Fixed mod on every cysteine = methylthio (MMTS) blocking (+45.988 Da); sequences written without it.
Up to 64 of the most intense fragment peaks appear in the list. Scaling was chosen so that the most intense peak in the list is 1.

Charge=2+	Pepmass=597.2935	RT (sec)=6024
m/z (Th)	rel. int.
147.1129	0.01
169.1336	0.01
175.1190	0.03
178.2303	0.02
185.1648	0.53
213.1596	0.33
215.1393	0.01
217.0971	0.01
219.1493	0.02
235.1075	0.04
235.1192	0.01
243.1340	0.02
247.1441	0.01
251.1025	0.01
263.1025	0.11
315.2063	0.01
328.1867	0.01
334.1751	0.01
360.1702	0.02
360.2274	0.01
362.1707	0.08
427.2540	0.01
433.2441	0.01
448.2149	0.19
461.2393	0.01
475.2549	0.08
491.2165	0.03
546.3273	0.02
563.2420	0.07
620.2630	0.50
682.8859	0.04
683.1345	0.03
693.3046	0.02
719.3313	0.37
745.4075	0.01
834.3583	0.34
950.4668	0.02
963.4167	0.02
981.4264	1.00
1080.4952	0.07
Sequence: LVFDVGDGSER 0.99
Elemental formula: C51H80N14O19
Calculated mass: 1192.5724 Da
Precursor mass error: +0.0 ppm
Matched intensity: 93%
Bonds covered: 8 of 10
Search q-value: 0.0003
Protein: Probable helicase senataxin (Setx, A2AKX3)
Protein positions: 2274-2284
Measured neutral mass: 1192.572 Da
Peptide ends: one end was not made by the enzyme
Fragment assignments: 981.43 y9 | 185.16 a2 | 620.26 y6 | 719.33 y7 | 834.36 y8 | 213.16 b2 | 448.21 y4 | 263.10 int. FD | 475.25 b4 | 362.17 int. VFD | 563.24 y5 | 1080.50 y10 | 235.11 int. FD-CO | 175.12 y1 | 491.22 y9²⁺ | 219.15 int. VF-CO | 360.17 y7²⁺ | 963.42 y9-H2O | 360.23 b3 | 247.14 int. VF | 461.24 int. VFDV

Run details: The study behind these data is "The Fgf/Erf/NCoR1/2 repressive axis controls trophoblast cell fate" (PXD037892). The sample was taken from Mus musculus. Conditions of this sample: strain: TSGFP trophoblast stem cell line; material: trophoblast stem cells; genotype: Tbl1x-3xFlag overexpression; treatment: PD0325901; dose: 3 µM; extract: anti-FLAG co-immunoprecipitation of nuclear extract, on-bead digest; method: Orbitrap Fusion Lumos. Proteolytic enzyme: trypsin. Precursors were fragmented using HCD.